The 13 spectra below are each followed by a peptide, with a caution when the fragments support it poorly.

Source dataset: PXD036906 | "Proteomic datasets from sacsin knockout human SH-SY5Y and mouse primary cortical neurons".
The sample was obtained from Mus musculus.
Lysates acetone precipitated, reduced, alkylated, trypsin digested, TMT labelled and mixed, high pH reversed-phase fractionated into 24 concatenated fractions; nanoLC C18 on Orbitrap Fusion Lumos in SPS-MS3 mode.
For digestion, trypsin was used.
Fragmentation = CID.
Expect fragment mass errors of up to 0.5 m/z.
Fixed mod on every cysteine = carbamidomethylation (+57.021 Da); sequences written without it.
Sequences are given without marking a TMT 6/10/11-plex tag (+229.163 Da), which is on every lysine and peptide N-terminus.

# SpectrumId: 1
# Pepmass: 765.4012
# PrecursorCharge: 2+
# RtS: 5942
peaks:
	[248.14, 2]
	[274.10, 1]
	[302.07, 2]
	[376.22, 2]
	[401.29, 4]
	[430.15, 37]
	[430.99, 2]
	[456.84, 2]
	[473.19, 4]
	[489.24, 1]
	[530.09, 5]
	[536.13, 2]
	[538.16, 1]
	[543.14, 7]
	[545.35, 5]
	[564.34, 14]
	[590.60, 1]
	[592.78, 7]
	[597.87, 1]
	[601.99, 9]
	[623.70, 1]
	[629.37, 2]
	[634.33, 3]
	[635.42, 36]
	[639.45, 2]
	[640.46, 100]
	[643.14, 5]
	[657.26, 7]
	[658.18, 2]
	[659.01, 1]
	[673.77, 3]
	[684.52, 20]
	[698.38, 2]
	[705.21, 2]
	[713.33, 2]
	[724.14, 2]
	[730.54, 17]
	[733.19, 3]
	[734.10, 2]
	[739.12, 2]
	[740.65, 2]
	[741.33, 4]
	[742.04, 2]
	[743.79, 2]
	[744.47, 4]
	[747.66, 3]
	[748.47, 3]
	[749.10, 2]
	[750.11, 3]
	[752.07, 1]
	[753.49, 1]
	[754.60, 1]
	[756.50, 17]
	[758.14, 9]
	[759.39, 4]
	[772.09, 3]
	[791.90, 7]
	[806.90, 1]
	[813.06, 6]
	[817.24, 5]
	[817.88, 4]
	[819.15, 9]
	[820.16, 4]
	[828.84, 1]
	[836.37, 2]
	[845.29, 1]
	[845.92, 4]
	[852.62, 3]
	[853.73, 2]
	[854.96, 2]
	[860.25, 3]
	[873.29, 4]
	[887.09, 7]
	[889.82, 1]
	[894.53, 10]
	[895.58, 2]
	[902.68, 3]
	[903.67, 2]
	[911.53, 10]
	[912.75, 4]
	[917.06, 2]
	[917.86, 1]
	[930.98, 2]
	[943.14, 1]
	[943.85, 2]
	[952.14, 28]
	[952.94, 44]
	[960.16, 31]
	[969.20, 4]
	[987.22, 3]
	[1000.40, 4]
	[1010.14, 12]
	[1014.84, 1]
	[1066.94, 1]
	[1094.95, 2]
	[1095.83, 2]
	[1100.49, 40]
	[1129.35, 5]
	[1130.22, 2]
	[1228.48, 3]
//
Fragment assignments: no assignments
Assignment: no confident match

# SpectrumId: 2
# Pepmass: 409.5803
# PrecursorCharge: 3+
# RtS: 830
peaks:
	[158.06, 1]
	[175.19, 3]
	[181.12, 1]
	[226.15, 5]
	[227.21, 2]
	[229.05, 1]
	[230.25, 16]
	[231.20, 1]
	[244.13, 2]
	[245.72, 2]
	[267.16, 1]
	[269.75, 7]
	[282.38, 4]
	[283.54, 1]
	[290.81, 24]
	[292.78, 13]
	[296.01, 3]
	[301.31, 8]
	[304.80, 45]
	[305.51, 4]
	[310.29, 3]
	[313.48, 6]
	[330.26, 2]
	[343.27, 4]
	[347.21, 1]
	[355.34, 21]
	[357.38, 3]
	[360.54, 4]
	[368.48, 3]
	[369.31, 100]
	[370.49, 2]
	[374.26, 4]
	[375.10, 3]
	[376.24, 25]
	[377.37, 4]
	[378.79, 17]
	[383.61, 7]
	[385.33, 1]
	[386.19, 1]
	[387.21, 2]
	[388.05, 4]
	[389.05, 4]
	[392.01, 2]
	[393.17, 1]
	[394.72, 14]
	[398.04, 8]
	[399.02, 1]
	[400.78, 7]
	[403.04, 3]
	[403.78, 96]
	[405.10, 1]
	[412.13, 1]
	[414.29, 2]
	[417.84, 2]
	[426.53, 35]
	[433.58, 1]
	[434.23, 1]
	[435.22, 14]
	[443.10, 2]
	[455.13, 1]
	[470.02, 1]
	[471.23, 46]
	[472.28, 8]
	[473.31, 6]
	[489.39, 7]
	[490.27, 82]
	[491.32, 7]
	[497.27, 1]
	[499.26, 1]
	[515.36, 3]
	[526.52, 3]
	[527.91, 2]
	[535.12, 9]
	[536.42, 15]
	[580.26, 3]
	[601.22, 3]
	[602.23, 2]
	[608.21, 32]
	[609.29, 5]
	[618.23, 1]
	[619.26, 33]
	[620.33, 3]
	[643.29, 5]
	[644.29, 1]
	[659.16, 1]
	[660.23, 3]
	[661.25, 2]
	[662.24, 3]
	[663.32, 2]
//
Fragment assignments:
* 376.24 = y1 +K
* 490.27 = y3 +GG
* 378.79 = y5(2+) +EH
* 435.22 = y6(2+) +I
* 290.81 = y6(3+)
* 471.23 = b2 +QI
* 369.31 = b4(2+) +EH
* 398.04 = b5(2+) +G
* 426.53 = b6(2+) +G
* 403.78 = prec-H2O(3+)
* 377.37 = y1 M+1
* 491.32 = y3 M+1
Assignment: QIEHGGK
Certainty: 0.20
Lower-ranked matches: QIHEGGK (0.15)
The order of two neighbouring residues is in doubt.

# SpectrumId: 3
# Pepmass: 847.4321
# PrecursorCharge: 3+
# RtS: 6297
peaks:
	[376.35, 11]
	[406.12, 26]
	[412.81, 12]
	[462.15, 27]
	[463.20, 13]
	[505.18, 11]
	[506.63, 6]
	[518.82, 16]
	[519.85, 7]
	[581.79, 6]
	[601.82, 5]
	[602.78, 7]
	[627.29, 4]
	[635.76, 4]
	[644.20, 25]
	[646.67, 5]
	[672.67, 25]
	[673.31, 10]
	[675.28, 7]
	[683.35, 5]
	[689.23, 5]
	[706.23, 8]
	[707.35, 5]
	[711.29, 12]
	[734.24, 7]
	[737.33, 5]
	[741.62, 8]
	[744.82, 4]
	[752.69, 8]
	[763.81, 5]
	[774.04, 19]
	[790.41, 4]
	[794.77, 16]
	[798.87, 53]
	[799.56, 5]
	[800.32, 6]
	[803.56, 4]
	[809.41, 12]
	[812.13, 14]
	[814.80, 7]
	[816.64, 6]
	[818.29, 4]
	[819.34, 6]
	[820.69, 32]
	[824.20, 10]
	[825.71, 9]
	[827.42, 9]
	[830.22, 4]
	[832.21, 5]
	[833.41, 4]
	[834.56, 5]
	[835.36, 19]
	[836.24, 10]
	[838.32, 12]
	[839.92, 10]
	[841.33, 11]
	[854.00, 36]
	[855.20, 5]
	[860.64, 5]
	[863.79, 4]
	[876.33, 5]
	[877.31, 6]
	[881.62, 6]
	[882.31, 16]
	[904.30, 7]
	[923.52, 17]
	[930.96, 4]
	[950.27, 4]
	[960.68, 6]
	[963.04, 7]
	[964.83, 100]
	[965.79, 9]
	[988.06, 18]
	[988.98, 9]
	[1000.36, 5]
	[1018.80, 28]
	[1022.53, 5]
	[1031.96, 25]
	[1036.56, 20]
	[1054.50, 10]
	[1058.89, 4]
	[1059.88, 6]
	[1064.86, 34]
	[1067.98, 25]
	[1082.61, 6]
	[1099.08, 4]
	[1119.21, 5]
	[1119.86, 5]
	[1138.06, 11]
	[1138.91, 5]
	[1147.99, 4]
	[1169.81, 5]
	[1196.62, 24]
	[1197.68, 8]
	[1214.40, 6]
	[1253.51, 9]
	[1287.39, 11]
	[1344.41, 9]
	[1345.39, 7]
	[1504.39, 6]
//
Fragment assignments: no assignments
Assignment: no peptide assigned

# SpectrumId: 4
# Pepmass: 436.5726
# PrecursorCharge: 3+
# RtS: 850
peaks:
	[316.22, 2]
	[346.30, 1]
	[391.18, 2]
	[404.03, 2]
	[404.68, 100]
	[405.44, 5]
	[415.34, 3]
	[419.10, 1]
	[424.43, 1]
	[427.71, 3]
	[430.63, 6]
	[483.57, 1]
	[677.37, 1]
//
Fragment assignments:
* 677.37 = b4
Assignment: M[Oxidation]ANDSPAK
Certainty: 0.55
Lower-ranked matches: none

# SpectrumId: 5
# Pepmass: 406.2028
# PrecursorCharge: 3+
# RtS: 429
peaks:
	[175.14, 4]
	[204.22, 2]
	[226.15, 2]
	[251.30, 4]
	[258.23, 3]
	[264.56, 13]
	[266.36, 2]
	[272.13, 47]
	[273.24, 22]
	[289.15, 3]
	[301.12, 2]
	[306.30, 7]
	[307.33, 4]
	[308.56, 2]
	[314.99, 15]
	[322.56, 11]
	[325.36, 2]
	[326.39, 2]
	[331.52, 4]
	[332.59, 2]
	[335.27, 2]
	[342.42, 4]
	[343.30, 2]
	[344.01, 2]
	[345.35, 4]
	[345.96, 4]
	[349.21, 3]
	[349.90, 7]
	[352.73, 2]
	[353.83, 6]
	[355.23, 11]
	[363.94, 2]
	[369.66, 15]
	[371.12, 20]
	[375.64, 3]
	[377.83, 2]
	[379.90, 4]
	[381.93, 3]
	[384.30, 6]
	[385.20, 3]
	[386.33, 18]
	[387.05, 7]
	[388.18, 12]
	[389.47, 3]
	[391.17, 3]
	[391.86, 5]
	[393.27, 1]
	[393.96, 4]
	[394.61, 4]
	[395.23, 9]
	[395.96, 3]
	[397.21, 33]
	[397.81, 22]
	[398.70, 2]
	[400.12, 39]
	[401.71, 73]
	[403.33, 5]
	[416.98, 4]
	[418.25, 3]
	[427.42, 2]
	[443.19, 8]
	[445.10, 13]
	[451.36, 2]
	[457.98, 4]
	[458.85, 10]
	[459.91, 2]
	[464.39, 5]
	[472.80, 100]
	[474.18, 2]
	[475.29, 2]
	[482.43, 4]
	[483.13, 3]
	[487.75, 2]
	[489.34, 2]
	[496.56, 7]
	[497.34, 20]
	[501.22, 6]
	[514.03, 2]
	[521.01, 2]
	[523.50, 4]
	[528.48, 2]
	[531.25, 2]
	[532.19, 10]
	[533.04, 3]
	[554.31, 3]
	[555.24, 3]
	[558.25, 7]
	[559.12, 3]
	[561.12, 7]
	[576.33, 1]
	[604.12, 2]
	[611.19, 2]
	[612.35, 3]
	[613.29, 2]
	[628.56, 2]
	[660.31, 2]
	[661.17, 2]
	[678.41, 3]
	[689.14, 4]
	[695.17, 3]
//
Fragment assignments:
* 175.14 = y1 +R
* 289.15 = y2 +N
* 388.18 = y3 +V
* 445.10 = y4 +G
* 558.25 = y5 +I
* 397.21 = b1 +S[Phospho]
* 272.13 = y2-NH3
* 371.12 = y3-NH3
* 401.71 = y7-H2O(2+)
* 472.80 = b7-H3PO4(2+)
* 400.12 = prec-H2O(3+)
* 559.12 = y5 M+1
Assignment: S[Phospho]FDIGVNR
Certainty: 0.40
Lower-ranked matches: none

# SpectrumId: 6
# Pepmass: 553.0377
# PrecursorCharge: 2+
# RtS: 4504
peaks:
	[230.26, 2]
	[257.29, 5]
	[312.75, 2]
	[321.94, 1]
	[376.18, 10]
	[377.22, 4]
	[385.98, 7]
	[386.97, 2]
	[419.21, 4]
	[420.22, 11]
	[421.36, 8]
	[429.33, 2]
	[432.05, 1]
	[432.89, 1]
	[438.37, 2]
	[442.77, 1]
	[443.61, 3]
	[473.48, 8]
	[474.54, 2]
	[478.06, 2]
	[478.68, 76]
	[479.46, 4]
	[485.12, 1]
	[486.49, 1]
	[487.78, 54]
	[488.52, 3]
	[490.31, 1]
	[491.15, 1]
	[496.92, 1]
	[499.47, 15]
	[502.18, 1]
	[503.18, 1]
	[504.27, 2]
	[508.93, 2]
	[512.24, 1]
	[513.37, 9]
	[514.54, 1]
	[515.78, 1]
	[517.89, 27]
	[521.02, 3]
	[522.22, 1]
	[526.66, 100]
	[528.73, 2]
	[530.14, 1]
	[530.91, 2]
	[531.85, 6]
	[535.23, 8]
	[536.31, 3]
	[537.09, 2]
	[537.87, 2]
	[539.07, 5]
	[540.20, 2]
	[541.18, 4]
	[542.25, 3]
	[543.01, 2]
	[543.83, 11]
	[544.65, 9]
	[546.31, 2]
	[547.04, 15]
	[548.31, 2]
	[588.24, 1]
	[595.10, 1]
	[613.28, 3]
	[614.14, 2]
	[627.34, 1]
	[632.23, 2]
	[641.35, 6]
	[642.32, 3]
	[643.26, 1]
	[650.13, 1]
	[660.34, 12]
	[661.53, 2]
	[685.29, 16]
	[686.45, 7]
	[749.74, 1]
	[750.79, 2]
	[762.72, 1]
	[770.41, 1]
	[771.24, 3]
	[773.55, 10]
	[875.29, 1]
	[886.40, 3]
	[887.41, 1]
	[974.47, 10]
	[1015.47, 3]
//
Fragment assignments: no assignments
Assignment: no peptide assigned

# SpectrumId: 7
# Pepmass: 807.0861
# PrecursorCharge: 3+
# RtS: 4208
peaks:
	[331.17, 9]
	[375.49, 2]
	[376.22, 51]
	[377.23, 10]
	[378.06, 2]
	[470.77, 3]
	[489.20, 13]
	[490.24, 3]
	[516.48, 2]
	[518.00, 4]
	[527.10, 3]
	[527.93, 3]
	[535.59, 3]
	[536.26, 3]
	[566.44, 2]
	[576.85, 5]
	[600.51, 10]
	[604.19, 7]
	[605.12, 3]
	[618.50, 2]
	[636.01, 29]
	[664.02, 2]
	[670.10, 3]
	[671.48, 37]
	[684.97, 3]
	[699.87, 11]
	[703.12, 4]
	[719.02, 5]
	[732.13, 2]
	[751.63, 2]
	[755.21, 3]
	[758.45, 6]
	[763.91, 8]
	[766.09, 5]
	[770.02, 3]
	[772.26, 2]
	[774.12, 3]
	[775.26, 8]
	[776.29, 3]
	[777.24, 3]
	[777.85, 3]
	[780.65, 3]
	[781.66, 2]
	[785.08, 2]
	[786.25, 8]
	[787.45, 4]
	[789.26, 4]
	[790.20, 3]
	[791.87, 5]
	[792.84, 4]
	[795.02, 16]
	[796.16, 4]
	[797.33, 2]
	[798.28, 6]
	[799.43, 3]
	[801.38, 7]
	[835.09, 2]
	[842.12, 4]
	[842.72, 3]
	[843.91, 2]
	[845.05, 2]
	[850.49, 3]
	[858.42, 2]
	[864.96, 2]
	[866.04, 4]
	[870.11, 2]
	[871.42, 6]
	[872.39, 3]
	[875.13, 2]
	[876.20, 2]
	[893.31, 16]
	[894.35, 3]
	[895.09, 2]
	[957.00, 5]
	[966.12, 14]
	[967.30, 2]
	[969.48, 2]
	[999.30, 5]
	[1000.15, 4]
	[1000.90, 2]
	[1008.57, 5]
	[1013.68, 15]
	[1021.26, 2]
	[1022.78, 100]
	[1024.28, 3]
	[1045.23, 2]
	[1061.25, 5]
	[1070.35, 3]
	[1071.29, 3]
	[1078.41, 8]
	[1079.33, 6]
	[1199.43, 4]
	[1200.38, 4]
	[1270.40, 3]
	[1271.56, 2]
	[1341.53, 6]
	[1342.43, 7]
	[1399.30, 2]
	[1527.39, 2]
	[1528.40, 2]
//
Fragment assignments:
* 376.22 = y1 +K
* 489.20 = y2 +I
* 604.19 = y3 +D
* 893.31 = y6 +SSD
* 1078.41 = y8 +GQ
* 775.26 = y13(2+)
* 331.17 = b1 +T
* 871.42 = b6
* 999.30 = b7 +Q
* 1070.35 = b8 +A
* 1199.43 = b9 +E
* 600.51 = b9(2+)
* 1270.40 = b10 +A
* 636.01 = b10(2+)
* 1341.53 = b11 +A
* 671.48 = b11(2+)
* 699.87 = b12(2+) +G
* 966.12 = b17(2+)
* 1022.78 = b18(2+) +I
* 1013.68 = b18-H2O(2+)
* 377.23 = y1 M+1
* 490.24 = y2 M+1
* 605.12 = y3 M+1
* 872.39 = b6 M+1
* 894.35 = y6 M+1
* 1000.15 = b7 M+1
* 1071.29 = b8 M+1
* 1079.33 = y8 M+1
* 1271.56 = b10 M+1
Assignment: TPGSWLQAEAAGQSSDDIK
Certainty: 0.99
Lower-ranked matches: none
Share of listed intensity explained: 62%
Cleavages seen: 12 of 18

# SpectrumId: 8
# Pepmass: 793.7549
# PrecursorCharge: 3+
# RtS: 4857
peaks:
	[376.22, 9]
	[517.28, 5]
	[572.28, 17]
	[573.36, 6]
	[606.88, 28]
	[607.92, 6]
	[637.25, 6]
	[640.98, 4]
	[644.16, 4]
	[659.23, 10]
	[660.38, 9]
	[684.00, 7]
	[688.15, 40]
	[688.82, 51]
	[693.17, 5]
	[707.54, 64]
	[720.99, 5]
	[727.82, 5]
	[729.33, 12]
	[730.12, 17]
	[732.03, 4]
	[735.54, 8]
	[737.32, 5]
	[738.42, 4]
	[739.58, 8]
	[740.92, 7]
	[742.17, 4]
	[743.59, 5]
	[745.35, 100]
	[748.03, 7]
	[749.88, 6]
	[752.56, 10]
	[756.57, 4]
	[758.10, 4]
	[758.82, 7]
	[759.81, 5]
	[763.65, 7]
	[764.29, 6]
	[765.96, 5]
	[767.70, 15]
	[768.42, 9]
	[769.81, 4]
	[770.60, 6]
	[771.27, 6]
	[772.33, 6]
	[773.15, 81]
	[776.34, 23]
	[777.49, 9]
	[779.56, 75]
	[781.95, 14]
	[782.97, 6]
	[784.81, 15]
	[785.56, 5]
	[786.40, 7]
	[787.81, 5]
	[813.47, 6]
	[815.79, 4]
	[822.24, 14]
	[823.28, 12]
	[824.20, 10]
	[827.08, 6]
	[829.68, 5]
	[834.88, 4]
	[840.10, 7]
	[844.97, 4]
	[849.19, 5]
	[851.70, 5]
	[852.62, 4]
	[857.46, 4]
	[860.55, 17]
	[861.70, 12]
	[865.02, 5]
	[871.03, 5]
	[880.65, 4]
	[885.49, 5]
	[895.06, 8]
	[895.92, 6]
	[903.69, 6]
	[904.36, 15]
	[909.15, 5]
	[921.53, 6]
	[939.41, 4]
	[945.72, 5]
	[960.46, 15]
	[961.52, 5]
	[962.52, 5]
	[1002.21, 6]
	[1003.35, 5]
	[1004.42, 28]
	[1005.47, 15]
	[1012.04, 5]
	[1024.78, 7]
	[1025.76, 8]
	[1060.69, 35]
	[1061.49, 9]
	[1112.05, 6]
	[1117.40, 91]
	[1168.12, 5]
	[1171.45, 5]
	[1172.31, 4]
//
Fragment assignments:
* 1004.42 = y9
* 606.88 = b10(2+)
* 688.82 = b11(2+) +Y
* 960.46 = b16(2+)
* 1060.69 = b18(2+) +EA
* 1117.40 = b19(2+) +I
* 1005.47 = y9 M+1
Assignment: GRLDSGQVGLYPANYVEAIQ
Certainty: 0.35
Lower-ranked matches: none

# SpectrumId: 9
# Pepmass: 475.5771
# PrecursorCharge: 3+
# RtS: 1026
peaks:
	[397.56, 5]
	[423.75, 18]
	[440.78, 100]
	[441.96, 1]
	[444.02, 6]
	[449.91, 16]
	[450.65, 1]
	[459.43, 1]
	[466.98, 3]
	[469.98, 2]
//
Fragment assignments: no assignments
Assignment: unknown

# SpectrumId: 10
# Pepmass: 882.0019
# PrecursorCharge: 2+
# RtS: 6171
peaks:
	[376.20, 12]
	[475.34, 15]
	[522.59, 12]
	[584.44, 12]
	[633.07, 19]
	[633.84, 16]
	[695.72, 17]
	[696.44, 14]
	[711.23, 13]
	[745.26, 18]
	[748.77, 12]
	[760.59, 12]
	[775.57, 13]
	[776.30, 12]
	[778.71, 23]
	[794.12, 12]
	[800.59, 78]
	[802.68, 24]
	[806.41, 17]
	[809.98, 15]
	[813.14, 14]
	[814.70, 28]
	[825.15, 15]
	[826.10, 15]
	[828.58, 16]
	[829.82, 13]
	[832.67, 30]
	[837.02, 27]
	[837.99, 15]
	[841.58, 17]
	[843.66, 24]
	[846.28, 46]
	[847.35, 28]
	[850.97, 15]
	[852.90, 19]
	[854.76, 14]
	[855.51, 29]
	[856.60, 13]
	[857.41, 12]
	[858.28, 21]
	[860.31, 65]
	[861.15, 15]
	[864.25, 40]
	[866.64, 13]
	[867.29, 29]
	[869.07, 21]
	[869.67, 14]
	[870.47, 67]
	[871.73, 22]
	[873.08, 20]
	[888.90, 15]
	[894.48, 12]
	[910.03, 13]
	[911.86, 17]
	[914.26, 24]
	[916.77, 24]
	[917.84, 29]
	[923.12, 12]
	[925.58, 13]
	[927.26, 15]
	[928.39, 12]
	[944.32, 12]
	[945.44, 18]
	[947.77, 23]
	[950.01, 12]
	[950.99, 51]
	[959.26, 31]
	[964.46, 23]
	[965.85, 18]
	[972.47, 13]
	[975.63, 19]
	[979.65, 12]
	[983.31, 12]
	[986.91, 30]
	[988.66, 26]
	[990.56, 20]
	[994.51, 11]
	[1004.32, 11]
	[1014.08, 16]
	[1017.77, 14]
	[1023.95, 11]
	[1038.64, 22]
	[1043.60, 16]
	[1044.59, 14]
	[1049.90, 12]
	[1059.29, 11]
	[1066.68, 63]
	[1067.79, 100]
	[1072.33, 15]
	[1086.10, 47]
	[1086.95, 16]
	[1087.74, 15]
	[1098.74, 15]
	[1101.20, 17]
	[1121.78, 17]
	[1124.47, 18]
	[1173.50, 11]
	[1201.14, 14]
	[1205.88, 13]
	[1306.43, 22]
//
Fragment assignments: no assignments
Assignment: none found

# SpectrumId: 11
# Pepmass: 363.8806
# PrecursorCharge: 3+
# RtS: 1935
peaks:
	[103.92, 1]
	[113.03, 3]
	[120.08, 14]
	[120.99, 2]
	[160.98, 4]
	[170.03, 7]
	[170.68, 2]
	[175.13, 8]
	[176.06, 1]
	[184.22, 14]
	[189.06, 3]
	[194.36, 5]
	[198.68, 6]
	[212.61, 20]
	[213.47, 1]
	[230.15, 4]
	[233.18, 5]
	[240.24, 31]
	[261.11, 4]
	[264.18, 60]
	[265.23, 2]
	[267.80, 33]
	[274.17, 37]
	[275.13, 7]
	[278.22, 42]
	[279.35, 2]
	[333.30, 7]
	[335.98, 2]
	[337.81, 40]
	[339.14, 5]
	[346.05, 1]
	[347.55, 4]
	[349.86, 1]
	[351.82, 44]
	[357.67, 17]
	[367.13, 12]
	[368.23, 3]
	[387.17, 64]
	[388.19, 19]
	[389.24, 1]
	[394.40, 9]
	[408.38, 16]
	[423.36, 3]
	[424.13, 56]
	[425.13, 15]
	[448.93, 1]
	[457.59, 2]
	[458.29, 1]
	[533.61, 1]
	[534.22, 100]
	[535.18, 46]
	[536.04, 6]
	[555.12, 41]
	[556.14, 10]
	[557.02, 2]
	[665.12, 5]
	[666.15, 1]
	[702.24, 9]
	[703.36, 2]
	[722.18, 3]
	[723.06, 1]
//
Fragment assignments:
* 175.13 = y1 +R
* 274.17 = y2 +V
* 387.17 = y3 +L
* 534.22 = y4 +F
* 267.80 = y4(2+)
* 333.30 = y5(2+) +M
* 722.18 = y6 +G
* 367.13 = b1 +H
* 184.22 = b1(2+)
* 424.13 = b2 +G
* 212.61 = b2(2+)
* 555.12 = b3 +M
* 278.22 = b3(2+)
* 702.24 = b4 +F
* 351.82 = b4(2+)
* 408.38 = b5(2+) +L
* 457.59 = b6(2+) +V
* 339.14 = a1
* 357.67 = prec-H2O(3+)
* 120.08 = imm. F
* 368.23 = b1 M+1
* 388.19 = y3 M+1
* 425.13 = b2 M+1
* 535.18 = y4 M+1
* 556.14 = b3 M+1
* 703.36 = b4 M+1
* 723.06 = y6 M+1
Assignment: HGMFLVR at M+1
Certainty: 0.85
Lower-ranked matches: none
Share of listed intensity explained: 74%
Cleavages seen: 6 of 6

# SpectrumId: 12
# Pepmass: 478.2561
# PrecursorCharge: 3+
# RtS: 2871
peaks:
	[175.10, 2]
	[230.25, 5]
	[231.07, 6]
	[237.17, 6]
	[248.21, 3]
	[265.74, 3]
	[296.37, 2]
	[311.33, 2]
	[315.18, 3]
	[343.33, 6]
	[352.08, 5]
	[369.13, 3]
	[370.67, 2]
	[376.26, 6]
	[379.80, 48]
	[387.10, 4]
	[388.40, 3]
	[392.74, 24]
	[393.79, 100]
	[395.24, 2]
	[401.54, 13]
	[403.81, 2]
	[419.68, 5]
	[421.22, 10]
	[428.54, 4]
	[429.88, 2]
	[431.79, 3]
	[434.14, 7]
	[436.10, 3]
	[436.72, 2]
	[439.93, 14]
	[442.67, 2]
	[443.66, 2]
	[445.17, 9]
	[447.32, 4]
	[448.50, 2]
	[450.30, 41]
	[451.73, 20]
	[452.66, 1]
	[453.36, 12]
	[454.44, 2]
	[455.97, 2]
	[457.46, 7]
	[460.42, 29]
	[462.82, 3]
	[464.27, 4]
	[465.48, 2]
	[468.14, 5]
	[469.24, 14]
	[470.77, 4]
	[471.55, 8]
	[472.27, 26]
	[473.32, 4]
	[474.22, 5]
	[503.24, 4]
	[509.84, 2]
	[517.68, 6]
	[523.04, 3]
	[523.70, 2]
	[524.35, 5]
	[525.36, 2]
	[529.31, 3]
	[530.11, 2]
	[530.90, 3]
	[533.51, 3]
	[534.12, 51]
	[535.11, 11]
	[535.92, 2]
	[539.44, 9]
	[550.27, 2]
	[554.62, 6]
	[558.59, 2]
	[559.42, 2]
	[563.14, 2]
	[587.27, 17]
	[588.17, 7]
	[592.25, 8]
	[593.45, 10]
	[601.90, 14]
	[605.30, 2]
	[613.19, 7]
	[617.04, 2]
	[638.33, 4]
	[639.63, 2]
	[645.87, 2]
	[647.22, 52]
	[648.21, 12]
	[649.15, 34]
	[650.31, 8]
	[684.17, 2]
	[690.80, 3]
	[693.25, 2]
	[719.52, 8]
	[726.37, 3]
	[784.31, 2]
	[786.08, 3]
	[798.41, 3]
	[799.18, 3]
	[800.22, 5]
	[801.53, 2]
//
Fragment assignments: no assignments
Assignment: unidentified

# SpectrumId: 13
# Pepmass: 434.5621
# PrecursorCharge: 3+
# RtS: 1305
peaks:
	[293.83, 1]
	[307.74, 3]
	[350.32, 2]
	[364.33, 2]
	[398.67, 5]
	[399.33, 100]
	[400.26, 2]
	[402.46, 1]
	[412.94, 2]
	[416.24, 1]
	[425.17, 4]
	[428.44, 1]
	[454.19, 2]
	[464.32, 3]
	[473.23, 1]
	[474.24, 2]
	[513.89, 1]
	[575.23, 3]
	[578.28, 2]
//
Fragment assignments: no assignments
Assignment: unassigned